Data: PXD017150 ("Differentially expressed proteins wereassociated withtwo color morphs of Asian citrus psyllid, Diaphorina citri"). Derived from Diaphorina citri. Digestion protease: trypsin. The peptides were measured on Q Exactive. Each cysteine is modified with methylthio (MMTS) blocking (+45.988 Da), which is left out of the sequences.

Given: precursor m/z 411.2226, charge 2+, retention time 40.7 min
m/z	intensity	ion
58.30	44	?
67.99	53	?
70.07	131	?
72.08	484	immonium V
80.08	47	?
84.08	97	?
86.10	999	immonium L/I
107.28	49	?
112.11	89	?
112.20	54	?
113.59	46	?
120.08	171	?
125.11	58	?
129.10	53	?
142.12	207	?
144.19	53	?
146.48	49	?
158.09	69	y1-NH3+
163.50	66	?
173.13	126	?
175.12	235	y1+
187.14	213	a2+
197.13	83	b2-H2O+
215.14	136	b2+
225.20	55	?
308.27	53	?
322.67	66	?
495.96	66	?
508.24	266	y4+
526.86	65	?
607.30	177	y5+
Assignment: LTVCALR (likely)
Precursor neutral mass: 820.431 Da